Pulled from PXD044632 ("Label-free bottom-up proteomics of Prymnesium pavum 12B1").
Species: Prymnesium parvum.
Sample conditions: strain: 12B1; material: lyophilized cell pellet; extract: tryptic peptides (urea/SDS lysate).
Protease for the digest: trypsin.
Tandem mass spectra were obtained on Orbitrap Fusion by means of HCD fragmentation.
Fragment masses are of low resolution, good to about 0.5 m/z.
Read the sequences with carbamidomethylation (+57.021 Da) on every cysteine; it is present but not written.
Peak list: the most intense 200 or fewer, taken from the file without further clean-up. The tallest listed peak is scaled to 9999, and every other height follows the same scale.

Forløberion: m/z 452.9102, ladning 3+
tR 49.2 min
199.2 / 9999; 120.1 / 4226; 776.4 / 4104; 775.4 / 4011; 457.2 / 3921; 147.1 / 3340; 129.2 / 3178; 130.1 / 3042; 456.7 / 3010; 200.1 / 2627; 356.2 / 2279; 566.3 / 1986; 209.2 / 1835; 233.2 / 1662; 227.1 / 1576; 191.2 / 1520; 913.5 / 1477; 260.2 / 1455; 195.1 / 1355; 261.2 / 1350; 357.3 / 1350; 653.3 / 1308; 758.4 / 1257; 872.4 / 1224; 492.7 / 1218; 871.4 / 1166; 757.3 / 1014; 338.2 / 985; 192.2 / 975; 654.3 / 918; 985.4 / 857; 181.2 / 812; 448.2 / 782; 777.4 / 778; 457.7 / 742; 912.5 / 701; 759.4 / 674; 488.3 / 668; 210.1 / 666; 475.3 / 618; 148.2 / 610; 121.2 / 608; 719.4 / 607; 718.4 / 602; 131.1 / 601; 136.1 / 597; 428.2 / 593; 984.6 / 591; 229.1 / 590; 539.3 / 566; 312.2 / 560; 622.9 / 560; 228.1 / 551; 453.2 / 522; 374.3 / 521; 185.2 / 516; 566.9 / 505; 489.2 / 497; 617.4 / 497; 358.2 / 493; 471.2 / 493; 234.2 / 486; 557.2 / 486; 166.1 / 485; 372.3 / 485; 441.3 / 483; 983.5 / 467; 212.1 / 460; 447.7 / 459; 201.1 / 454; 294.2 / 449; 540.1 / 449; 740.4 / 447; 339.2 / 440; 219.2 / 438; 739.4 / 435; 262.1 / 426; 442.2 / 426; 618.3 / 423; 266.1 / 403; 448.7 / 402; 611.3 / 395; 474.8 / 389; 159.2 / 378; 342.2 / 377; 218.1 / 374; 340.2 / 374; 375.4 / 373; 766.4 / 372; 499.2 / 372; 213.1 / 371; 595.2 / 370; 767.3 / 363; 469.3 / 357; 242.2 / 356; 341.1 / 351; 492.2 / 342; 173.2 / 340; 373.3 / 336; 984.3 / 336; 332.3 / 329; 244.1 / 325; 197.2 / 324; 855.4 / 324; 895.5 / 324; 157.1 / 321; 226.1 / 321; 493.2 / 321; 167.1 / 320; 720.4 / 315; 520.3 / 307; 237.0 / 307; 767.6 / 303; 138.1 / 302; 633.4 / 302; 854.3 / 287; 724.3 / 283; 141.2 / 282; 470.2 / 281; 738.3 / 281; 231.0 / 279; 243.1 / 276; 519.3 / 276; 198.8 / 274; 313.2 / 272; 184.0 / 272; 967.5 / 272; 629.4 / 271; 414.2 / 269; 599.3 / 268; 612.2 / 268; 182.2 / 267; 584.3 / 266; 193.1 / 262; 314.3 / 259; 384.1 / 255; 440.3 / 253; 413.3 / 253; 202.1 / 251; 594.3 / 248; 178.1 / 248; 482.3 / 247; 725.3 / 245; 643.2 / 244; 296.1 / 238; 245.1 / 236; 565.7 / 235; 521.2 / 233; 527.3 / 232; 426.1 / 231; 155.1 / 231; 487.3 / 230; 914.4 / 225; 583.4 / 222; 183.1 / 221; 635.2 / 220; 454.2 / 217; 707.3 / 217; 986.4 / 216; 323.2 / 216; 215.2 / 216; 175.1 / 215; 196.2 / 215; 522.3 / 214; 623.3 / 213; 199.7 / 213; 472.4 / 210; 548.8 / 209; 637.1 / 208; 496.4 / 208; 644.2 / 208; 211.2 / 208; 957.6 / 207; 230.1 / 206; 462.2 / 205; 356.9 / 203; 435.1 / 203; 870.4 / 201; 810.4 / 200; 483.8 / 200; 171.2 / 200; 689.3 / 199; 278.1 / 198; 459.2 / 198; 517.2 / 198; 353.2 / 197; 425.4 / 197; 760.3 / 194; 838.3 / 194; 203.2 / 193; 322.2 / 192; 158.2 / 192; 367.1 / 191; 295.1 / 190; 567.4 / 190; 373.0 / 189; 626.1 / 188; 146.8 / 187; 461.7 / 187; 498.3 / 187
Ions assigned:
y1	147.1
y2	260.2
y4	488.3
y5	617.4
y6	718.4
y7	775.4
y8	912.5
y8²⁺	457.2
b2	227.1
y1-H2O	129.2
y7-NH3	758.4
b2-H2O	209.2
a2	199.2
b3-H2O or y3-H2O	356.2
y9²⁺ or b9²⁺	492.7
immonium F	120.1
y7-NH3 M+1	759.4
Shortlist:
- LIFAHGTENNLK (near certain)
PTMs: none; Elemental formula: C61H97N17O18; Intensity explained: 32%; Backbone bonds with an ion: 8 of 11; Residues the ladder does not order: F3-A4